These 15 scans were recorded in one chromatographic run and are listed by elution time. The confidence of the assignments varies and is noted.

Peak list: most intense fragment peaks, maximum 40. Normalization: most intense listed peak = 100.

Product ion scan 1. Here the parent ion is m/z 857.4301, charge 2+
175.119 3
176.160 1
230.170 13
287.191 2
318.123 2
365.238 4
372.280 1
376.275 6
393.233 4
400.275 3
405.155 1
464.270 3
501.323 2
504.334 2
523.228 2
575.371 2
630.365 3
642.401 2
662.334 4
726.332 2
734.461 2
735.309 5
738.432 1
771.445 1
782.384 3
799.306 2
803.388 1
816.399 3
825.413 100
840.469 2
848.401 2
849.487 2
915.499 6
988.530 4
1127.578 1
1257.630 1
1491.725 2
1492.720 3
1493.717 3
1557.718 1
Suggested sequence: [TMT6plex]-YAM[Oxidation]DYSYAQK[TMT6plex], probable, 90%
Calculated mass: 1712.8486 Da
Intensity explained: 22%
Organism: Oceanidesulfovibrio marinus
Observed mass: 1712.846 Da
Peaks accounted for: 230.170 -> whole tag; 376.275 -> y1; 662.334 -> b4-CH4SO; 393.233 -> b1; 988.530 -> y6; 365.238 -> a1; 464.270 -> b2; 504.334 -> y2; 575.371 -> y3; 726.332 -> b4; 1257.630 -> y9-CH4SO; 738.432 -> y4

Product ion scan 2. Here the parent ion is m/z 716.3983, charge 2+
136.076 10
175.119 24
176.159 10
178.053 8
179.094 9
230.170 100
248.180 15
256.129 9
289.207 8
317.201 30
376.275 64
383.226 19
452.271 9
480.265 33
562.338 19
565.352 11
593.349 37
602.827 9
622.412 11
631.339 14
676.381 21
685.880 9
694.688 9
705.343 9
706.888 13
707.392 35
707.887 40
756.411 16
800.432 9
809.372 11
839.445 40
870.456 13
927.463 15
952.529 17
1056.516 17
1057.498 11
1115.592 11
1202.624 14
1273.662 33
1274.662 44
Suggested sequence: [TMT6plex]-SYIYNGEK[TMT6plex], secure, 99%
Calculated mass: 1430.7811 Da
Intensity explained: 64%
Observed mass: 1430.782 Da
Peaks accounted for: 230.170 -> whole tag; 376.275 -> y1; 839.445 -> y5; 707.887 -> precursor-NH3++; 593.349 -> b3; 707.392 -> precursor-H2O++; 480.265 -> b2; 317.201 -> b1; 676.381 -> y4; 562.338 -> y3; 1056.516 -> b7; 952.529 -> y6; 756.411 -> b4; 870.456 -> b5; 565.352 -> a3; 1115.592 -> y7; 136.076 -> imm(Y); 452.271 -> a2; 289.207 -> a1

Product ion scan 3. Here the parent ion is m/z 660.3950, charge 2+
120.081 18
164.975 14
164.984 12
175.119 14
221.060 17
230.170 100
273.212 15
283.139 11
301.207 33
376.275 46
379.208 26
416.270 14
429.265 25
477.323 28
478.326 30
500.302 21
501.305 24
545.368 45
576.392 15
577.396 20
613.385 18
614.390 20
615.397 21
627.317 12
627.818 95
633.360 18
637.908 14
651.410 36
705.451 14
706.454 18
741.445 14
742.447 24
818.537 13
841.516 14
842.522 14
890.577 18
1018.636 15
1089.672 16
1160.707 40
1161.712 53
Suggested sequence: [TMT6plex]-SVISAPC[Carbamidomethyl]K[TMT6plex], probable, 90%
Calculated mass: 1318.7685 Da
Intensity explained: 17%
Organism: Oceanidesulfovibrio marinus
Observed mass: 1318.775 Da
Peaks accounted for: 230.170 -> whole tag; 376.275 -> y1; 633.360 -> y3; 416.270 -> b2

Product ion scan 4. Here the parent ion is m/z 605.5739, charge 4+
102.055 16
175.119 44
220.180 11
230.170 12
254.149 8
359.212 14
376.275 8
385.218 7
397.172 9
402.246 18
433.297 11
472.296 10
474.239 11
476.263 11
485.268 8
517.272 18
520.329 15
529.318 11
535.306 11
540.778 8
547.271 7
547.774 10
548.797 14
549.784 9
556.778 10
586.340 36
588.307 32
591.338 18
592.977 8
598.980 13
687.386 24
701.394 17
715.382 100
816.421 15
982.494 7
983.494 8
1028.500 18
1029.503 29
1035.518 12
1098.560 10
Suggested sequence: [TMT6plex]-FAM[Oxidation]ASEEPQHIQLTASGK[TMT6plex], uncertain, 60%; else [TMT6plex]-ELNRMTVPNPSK[TMT6plex]C[Carbamidomethyl]VC[Carbamidomethyl]R, outside chance, 5%
Different peptides fit this precursor.
Observed mass: 2418.266 Da
Peaks accounted for for the first candidate: 102.055 -> imm(E); 520.329 -> y3; 230.170 -> whole tag; 433.297 -> y2; 376.275 -> y1

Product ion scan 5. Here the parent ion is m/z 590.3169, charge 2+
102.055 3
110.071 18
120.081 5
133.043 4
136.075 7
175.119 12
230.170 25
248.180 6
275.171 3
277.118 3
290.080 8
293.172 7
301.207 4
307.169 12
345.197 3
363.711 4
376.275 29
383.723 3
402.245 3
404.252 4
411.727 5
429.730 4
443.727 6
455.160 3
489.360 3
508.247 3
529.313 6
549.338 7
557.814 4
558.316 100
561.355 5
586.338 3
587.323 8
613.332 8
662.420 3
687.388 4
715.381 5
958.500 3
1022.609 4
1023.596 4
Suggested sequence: [TMT6plex]-LEDLTGM[Oxidation]R, probable, 90%
Calculated mass: 1178.6168 Da
Intensity explained: 44%
Observed mass: 1178.619 Da
Peaks accounted for: 558.316 -> precursor-CH4SO++; 230.170 -> whole tag; 175.119 -> y1; 587.323 -> b3; 529.313 -> y5-CH4SO; 102.055 -> imm(E)

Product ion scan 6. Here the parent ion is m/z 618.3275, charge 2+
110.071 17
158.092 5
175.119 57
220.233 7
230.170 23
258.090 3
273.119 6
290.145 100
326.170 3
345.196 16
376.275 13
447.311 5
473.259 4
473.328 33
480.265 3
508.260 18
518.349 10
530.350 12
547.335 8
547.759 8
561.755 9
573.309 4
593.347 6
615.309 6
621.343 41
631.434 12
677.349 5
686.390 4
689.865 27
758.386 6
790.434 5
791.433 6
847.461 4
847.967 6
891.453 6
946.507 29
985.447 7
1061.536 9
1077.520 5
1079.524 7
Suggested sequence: [TMT6plex]-DYLPLDDR, secure, 99%
Calculated mass: 1234.6397 Da
Intensity explained: 59%
Observed mass: 1234.640 Da
Peaks accounted for: 290.145 -> y2; 175.119 -> y1; 621.343 -> b3; 946.507 -> b6; 230.170 -> whole tag; 508.260 -> b2; 345.196 -> b1; 1061.536 -> b7; 891.453 -> y7; 615.309 -> y5; 273.119 -> y2-NH3; 593.347 -> a3; 158.092 -> y1-NH3; 480.265 -> a2; 326.170 -> int. PLD

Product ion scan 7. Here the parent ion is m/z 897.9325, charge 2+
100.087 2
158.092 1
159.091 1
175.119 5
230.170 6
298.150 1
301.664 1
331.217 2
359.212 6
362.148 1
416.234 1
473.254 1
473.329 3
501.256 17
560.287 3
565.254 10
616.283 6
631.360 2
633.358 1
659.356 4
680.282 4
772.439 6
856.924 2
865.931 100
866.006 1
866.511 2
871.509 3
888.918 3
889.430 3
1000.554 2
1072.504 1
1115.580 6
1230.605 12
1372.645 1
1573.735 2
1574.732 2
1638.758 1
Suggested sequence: [TMT6plex]-EGGSVIVEDDWGM[Oxidation]R, secure, 99%
Calculated mass: 1793.8457 Da
Intensity explained: 91%
Organism: Oceanidesulfovibrio marinus
Observed mass: 1793.850 Da
Peaks accounted for: 865.931 -> precursor-CH4SO++; 501.256 -> y4-CH4SO; 1230.605 -> b10; 565.254 -> y4; 1115.580 -> b9; 359.212 -> b1; 230.170 -> whole tag; 772.439 -> b6; 616.283 -> y5-CH4SO; 175.119 -> y1; 659.356 -> b5; 680.282 -> y5; 871.509 -> b7; 560.287 -> b4; 888.918 -> precursor-H2O++; 1000.554 -> b8; 331.217 -> a1; 631.360 -> a5; 1372.645 -> y13-CH4SO; 158.092 -> y1-NH3; 159.091 -> imm(W); 473.254 -> b3; 416.234 -> b2; 362.148 -> y3-NH3; 1072.504 -> y9-CH4SO

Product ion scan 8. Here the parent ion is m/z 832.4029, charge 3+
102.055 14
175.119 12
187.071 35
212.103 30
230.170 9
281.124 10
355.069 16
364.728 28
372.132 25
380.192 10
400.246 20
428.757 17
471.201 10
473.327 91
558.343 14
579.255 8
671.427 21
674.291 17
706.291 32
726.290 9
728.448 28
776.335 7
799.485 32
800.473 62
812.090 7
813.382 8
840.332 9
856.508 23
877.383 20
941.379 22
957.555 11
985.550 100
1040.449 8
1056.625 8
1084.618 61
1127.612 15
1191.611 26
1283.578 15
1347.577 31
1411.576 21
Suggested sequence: [TMT6plex]-LTNLGAGEVPNC[Carbamidomethyl]VTNM[Oxidation]QM[Oxidation]ER, secure, 99%
Calculated mass: 2494.1817 Da
Intensity explained: 67%
Organism: Oceanidesulfovibrio marinus
Observed mass: 2494.187 Da
Peaks accounted for: 985.550 -> b8; 1084.618 -> b9; 187.071 -> int. GE; 799.485 -> b6; 706.291 -> y11++; 1347.577 -> y11-CH4SO; 212.103 -> int. PN; 728.448 -> b5; 372.132 -> int. PNC[Carbamidomethyl]; 856.508 -> b7; 941.379 -> y7; 671.427 -> b4; 1411.576 -> y11; 877.383 -> y7-CH4SO; 674.291 -> y11-CH4SO++; 102.055 -> imm(E); 558.343 -> b3; 175.119 -> y1; 957.555 -> a8; 281.124 -> y4-H2O++; 471.201 -> int. VPNC[Carbamidomethyl]; 840.332 -> y6; 726.290 -> y5; 230.170 -> whole tag; 579.255 -> y4; 1040.449 -> y8; 1056.625 -> a9; 776.335 -> y6-CH4SO

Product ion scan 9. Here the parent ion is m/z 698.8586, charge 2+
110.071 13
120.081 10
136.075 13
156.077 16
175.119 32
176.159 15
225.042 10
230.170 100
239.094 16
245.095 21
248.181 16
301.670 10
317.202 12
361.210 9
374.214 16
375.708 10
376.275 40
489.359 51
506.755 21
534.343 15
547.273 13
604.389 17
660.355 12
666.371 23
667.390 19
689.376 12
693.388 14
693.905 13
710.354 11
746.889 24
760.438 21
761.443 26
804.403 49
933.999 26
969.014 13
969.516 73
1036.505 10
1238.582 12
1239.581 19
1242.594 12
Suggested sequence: [TMT6plex]-MGELFSEQAR, probable, 90%
Calculated mass: 1395.7019 Da
Intensity explained: 23%
Organism: Oceanidesulfovibrio marinus
Observed mass: 1395.703 Da
Peaks accounted for: 230.170 -> whole tag; 175.119 -> y1; 374.214 -> y3; 547.273 -> b3; 660.355 -> b4; 120.081 -> imm(F); 1036.505 -> y9; 361.210 -> b1

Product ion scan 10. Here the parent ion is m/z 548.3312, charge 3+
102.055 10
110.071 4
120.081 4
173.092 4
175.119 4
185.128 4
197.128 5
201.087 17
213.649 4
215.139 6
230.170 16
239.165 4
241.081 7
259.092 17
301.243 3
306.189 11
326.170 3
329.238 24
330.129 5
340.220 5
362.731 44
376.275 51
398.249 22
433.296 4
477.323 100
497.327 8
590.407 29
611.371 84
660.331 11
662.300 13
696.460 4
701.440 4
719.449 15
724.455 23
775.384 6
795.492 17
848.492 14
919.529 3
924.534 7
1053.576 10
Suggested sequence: [TMT6plex]-VPANLAEEITK[TMT6plex], secure, 99%
Calculated mass: 1641.9707 Da
Intensity explained: 78%
Organism: Oceanidesulfovibrio marinus
Observed mass: 1641.972 Da
Peaks accounted for: 477.323 -> y2; 611.371 -> b4; 376.275 -> y1; 590.407 -> y3; 329.238 -> b1; 724.455 -> b5; 201.087 -> int. AE; 795.492 -> b6; 259.092 -> int. EE; 230.170 -> whole tag; 719.449 -> y4; 848.492 -> y5; 102.055 -> imm(E); 1053.576 -> b8; 497.327 -> b3; 241.081 -> int. EE-H2O; 924.534 -> b7; 215.139 -> int. IT; 330.129 -> int. AEE; 197.128 -> int. IT-H2O; 173.092 -> int. AE-CO; 701.440 -> y4-H2O; 239.165 -> y2++; 185.128 -> int. LA; 696.460 -> a5; 301.243 -> a1; 919.529 -> y6

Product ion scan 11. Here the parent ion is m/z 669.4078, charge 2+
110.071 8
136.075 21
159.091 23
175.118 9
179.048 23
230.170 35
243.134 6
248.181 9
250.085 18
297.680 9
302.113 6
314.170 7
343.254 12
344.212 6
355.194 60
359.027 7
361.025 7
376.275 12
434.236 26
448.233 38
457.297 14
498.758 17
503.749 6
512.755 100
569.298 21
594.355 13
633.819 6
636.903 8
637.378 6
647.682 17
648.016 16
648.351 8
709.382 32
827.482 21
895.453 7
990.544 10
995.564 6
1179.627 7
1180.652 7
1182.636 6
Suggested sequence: [TMT6plex]-LTEEIFK[TMT6plex], probable, 90%
Calculated mass: 1336.8008 Da
Intensity explained: 10%
Observed mass: 1336.801 Da
Peaks accounted for: 230.170 -> whole tag; 343.254 -> b1; 376.275 -> y1; 995.564 -> y6

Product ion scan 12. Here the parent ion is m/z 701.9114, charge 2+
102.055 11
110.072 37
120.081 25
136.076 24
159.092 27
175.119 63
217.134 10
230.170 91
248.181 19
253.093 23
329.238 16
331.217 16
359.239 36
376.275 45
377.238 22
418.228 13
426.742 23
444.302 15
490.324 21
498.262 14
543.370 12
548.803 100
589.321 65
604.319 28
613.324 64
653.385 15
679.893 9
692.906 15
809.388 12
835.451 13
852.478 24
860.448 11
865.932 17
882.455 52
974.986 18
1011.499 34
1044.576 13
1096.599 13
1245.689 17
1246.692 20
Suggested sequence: [TMT6plex]-TLVGTVEDAIR, secure, 99%
Calculated mass: 1401.8030 Da
Intensity explained: 26%
Organism: Oceanidesulfovibrio marinus
Observed mass: 1401.808 Da
Peaks accounted for: 230.170 -> whole tag; 175.119 -> y1; 359.239 -> y3; 331.217 -> b1; 692.906 -> precursor-H2O++; 444.302 -> b2; 1044.576 -> b8; 543.370 -> b3; 102.055 -> imm(E); 860.448 -> y8

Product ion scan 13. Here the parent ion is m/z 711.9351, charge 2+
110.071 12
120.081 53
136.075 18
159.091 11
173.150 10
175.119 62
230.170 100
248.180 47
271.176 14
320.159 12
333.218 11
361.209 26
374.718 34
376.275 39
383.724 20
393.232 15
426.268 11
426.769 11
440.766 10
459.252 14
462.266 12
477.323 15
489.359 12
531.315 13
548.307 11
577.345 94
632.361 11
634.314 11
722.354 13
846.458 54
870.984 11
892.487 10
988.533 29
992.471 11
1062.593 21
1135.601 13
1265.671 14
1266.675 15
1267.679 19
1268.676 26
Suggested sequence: [TMT6plex]-TEFDVILK[TMT6plex], probable, 90%
Calculated mass: 1421.8536 Da
Intensity explained: 23%
Organism: Oceanidesulfovibrio marinus
Observed mass: 1421.856 Da
Peaks accounted for: 230.170 -> whole tag; 120.081 -> imm(F); 376.275 -> y1; 722.354 -> b4; 489.359 -> y2
Apparently also in the isolation window: [TMT6plex]-MGLTVDAAFIR, charge 2, m/z 711.90; its peaks: 175.119 -> y1; 531.315 -> b3; 577.345 -> y5; 632.361 -> b4; 846.458 -> b6; 892.487 -> y8; 988.533 -> b8; 1062.593 -> y10; 1135.601 -> b9

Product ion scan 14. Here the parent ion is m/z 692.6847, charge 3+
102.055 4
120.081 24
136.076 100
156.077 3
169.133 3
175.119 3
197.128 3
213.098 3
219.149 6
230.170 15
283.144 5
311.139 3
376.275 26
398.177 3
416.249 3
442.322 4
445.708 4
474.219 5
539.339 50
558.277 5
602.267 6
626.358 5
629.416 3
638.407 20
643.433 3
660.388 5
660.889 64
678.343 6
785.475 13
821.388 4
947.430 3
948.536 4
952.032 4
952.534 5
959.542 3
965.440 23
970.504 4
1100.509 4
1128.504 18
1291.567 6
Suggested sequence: [TMT6plex]-FEADESGYYFVYK[TMT6plex], secure, 99%
Calculated mass: 2075.0294 Da
Intensity explained: 68%
Observed mass: 2075.032 Da
Peaks accounted for: 136.076 -> imm(Y); 539.339 -> y2; 376.275 -> y1; 120.081 -> imm(F); 965.440 -> b7; 638.407 -> y3; 1128.504 -> b8; 230.170 -> whole tag; 785.475 -> y4; 1291.567 -> b9; 283.144 -> int. YF-CO; 1100.509 -> a8; 102.055 -> imm(E); 948.536 -> y5; 821.388 -> b5; 311.139 -> int. YF; 947.430 -> b7-H2O

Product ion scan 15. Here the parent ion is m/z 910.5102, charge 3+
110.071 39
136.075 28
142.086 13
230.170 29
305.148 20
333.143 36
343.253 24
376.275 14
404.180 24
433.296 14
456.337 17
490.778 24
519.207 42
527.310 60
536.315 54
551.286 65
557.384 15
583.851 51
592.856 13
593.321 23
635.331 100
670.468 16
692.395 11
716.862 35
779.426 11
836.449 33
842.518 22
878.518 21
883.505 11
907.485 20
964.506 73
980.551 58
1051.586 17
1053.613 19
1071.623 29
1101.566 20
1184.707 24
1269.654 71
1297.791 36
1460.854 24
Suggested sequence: [TMT6plex]-ILTLGDQTILYPAHGAGSVC[Carbamidomethyl]GK[TMT6plex], secure, 99%
Calculated mass: 2728.4988 Da
Intensity explained: 66%
Observed mass: 2728.509 Da
Peaks accounted for: 635.331 -> y11++; 964.506 -> y8; 1269.654 -> y11; 551.286 -> y9++; 110.071 -> imm(H); 1297.791 -> b10; 716.862 -> y12++; 836.449 -> y6; 230.170 -> whole tag; 1071.623 -> b8; 136.075 -> imm(Y); 343.253 -> b1; 1184.707 -> b9; 1460.854 -> b11; 593.321 -> y3; 842.518 -> b6; 907.485 -> y7; 1101.566 -> y9; 1053.613 -> b8-H2O; 456.337 -> b2; 670.468 -> b4; 557.384 -> b3; 376.275 -> y1; 433.296 -> y2; 883.505 -> b14++; 779.426 -> y5; 692.395 -> y4

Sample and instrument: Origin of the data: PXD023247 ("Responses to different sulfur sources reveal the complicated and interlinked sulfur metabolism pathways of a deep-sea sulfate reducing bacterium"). Sample from Oceanidesulfovibrio marinus. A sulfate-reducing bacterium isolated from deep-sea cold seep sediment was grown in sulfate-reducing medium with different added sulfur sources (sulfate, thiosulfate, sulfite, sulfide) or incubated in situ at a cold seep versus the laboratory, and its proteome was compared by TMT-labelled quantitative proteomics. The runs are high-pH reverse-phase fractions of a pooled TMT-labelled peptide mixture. Recorded for this sample: run type: fraction series; strain: CS1; material: cells. Proteins were digested with trypsin. Mass spectrometer Q Exactive Plus, fragmentation HCD.